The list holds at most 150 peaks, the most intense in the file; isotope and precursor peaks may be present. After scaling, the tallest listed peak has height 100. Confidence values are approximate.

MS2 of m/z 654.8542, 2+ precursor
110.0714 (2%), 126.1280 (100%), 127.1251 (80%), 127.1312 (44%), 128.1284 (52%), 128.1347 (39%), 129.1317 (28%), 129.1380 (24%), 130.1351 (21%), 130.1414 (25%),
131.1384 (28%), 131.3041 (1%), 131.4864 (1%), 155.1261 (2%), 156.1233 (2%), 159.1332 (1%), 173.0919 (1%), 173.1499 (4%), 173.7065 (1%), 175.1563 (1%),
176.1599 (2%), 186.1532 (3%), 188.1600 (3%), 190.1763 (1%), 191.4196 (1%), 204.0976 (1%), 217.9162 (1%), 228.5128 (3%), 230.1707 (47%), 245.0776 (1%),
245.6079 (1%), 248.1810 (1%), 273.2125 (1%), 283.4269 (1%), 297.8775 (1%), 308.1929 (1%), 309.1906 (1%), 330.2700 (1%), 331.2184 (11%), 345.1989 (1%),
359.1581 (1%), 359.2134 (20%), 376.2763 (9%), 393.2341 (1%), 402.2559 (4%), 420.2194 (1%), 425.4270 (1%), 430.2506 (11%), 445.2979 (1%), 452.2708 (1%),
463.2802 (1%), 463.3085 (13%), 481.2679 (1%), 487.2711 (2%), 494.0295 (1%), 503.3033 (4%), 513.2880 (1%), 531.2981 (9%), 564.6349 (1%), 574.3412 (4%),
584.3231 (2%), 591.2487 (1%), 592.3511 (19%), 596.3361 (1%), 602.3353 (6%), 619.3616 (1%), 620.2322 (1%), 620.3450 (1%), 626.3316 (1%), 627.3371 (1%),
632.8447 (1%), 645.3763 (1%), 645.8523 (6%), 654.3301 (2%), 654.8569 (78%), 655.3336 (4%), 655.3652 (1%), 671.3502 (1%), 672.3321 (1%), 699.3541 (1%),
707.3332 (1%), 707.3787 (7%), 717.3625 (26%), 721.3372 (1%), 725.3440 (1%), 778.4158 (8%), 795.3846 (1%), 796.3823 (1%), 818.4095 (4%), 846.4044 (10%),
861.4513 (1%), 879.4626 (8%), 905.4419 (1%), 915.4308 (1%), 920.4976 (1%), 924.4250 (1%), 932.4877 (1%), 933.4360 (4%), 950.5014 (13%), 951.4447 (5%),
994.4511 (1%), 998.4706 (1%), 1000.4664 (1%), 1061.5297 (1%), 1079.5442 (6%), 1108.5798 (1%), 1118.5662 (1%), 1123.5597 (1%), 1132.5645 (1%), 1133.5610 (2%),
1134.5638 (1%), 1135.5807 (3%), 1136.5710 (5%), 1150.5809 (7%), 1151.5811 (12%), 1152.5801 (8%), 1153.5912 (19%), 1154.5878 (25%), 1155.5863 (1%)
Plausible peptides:
- (tmt)-EATADESK(tmt) [99%]
Modifications: a TMT 6/10/11-plex tag on the N-terminus and a TMT 6/10/11-plex tag on K8
Molecular formula: C49[13C]8H95N11[15N]2O21
Monoisotopic mass: 1307.6975 Da
Precursor error: -2.8 ppm
Source protein: Suppressor protein SRP40 (SRP40, P32583)
Protein positions: 287-294
Protein's organism: Saccharomyces cerevisiae
Measured neutral mass: 1307.694 Da
Order not fixed by the main ion series: none
Explained peaks: 126.1280 [tag reporter], 127.1251 [tag reporter], 654.8569 [prec++], 128.1284 [tag reporter], 230.1707 [tag ion], 127.1312 [tag reporter], 128.1347 [tag reporter], 129.1317 [tag reporter], 131.1384 [tag reporter], 717.3625 [b(5)+], 130.1414 [tag reporter], 129.1380 [tag reporter], 130.1351 [tag reporter], 359.2134 [b(1)+], 592.3511 [y(3)+], 950.5014 [y(7)+], 463.3085 [y(2)+], 331.2184 [a(1)+], 430.2506 [b(2)+], 846.4044 [b(6)+], 531.2981 [b(3)+], 376.2763 [y(1)+], 778.4158 [y(5)+], 879.4626 [y(6)+], 707.3787 [y(4)+], 645.8523 [prec-H2O++], 602.3353 [b(4)+], 503.3033 [a(3)+], 402.2559 [a(2)+], 818.4095 [a(6)+], 933.4360 [b(7)+], 574.3412 [y(3)-H2O+], 584.3231 [b(4)-H2O+], 905.4419 [a(7)+], 513.2880 [b(3)-H2O+], 915.4308 [b(7)-H2O+], 932.4877 [y(7)-H2O+], 173.0919 [int AT], 699.3541 [b(5)-H2O+], 861.4513 [y(6)-H2O+], 245.0776 [int DE], 359.1581 [int ATAD], 445.2979 [y(2)-H2O+]

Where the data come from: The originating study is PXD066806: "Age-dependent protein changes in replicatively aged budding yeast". Biological source: Saccharomyces cerevisiae. Experimental condition: strain: BY4743 (diploid); material: isolated nuclei. Digestion protease: trypsin. What were the spectra measured on? Q Exactive.